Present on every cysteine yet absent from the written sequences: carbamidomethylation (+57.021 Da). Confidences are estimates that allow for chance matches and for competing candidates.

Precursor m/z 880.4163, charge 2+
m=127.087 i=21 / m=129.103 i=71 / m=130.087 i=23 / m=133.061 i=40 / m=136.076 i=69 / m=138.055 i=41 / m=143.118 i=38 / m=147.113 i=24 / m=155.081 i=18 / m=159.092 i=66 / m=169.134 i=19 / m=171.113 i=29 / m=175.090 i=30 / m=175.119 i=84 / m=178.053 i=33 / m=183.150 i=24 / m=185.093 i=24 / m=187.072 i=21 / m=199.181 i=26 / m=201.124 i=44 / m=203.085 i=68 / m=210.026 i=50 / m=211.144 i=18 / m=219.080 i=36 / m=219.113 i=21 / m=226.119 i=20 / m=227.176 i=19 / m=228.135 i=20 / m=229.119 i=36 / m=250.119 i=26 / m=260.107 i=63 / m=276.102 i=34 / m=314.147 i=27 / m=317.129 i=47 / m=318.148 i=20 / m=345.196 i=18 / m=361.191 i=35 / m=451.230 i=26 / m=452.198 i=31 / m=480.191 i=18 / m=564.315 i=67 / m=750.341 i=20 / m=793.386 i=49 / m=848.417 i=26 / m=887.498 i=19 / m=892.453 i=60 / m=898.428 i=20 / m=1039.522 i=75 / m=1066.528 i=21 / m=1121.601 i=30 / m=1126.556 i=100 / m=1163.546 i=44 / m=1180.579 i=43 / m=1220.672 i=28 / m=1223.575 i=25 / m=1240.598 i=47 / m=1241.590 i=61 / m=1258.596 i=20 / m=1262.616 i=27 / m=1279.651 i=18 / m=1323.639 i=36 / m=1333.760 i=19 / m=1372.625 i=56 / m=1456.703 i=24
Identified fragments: none made
Putative IDs: no reliable match
Neutral mass: 1758.818 Da

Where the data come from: Digested with trypsin. Spectra were acquired by HCD fragmentation; the instrument was Q Exactive.